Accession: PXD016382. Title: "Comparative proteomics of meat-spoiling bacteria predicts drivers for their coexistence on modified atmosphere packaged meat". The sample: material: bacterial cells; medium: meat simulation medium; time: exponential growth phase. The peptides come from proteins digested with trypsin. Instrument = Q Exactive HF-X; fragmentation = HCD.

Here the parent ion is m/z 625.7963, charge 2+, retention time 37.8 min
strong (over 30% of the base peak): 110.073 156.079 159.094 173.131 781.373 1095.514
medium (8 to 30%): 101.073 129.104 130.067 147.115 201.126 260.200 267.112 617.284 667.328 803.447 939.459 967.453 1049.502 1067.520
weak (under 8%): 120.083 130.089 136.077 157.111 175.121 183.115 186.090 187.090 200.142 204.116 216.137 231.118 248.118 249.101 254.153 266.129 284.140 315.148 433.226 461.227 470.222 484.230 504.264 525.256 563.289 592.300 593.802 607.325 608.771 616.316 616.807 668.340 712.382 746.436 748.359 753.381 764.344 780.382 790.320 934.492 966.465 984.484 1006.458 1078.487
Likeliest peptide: RFEAYNWQH (99%)
Modifications: none
Chemical formula: C58H75N17O15
Monoisotopic mass: 1249.5629 Da
Precursor error: +12.1 ppm
Bond coverage: 6 of 8
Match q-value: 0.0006
Measured neutral mass: 1249.578 Da
Residues whose order the peaks leave open: R1-E3
Identified fragments: 156.079 y1+ | 110.073 imm H | 1095.514 b8+ | 781.373 b6+ | 159.094 imm W | 967.453 b7+ | 1067.520 a8+ | 939.459 a7+ | 617.284 precursor-NH3++ | 267.112 y2-NH3+ | 667.328 b5+ | 101.073 imm Q | 504.264 b4+ | 266.129 y2-H2O+ | 120.083 imm F | 136.077 imm Y | 433.226 b3+ | 484.230 b7++ | 1078.487 b8-NH3+ | 284.140 y2+ | 764.344 b6-NH3+ | 470.222 y3+ | 753.381 a6+ | 315.148 int WQ